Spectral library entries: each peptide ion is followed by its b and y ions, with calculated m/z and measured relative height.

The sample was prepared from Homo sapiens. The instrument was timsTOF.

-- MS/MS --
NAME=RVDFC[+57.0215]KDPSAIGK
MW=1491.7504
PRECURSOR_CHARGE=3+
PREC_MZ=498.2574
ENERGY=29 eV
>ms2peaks
mz 204.13 intensity 46 y2+
mz 371.20 intensity 38 b3+
mz 388.26 intensity 23 y4+
mz 408.23 intensity 44 y8++
mz 461.22 intensity 99 b7++
mz 475.29 intensity 67 y5+
mz 509.74 intensity 46 b8++
mz 518.27 intensity 42 b4+
mz 553.26 intensity 58 b9++
mz 561.78 intensity 28 y10++
mz 572.34 intensity 67 y6+
mz 588.78 intensity 100 b10++
mz 678.30 intensity 77 b5+
mz 687.37 intensity 17 y7+
mz 806.40 intensity 19 b6+
mz 815.46 intensity 30 y8+
mz 921.42 intensity 33 b7+
mz 975.49 intensity 22 y9+
mz 1018.48 intensity 5 b8+

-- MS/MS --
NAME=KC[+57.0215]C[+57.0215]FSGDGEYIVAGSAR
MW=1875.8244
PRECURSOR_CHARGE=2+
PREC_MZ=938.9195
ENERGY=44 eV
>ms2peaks
mz 461.25 intensity 53 y5+
mz 596.23 intensity 96 b4+
mz 683.26 intensity 100 b5+
mz 855.31 intensity 53 b7+
mz 912.33 intensity 54 b8+

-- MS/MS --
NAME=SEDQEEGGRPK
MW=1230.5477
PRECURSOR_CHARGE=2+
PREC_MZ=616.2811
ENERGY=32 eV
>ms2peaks
mz 400.27 intensity 21 y3+
mz 457.29 intensity 93 y4+
mz 460.17 intensity 85 b4+
mz 514.31 intensity 100 y5+
mz 643.35 intensity 14 y6+
mz 772.39 intensity 92 y7+
mz 900.45 intensity 55 y8+
mz 988.40 intensity 47 b9+

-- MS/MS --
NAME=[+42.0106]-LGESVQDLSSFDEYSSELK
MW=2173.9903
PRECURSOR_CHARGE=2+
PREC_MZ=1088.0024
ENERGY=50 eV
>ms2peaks
mz 260.20 intensity 93 y2+
mz 476.27 intensity 42 y4+
mz 563.30 intensity 100 y5+
mz 726.37 intensity 59 y6+
mz 771.35 intensity 67 b7+
mz 855.41 intensity 54 y7+
mz 970.44 intensity 45 y8+
mz 1117.50 intensity 20 y9+
mz 1204.54 intensity 52 y10+
mz 1291.57 intensity 13 y11+
mz 1647.74 intensity 22 y14+

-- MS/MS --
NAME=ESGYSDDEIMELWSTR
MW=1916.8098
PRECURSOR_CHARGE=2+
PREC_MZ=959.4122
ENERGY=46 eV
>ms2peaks
mz 274.10 intensity 48 b3+
mz 276.17 intensity 56 y2+
mz 363.20 intensity 70 y3+
mz 437.17 intensity 18 b4+
mz 524.20 intensity 55 b5+
mz 549.28 intensity 56 y4+
mz 639.23 intensity 33 b6+
mz 662.36 intensity 98 y5+
mz 754.25 intensity 39 b7+
mz 791.40 intensity 47 y6+
mz 883.30 intensity 22 b8+
mz 922.45 intensity 100 y7+
mz 996.38 intensity 40 b9+
mz 1035.53 intensity 17 y8+
mz 1164.57 intensity 38 y9+
mz 1256.46 intensity 32 b11+
mz 1279.60 intensity 28 y10+
mz 1394.63 intensity 29 y11+
mz 1481.66 intensity 31 y12+
mz 1555.63 intensity 12 b13+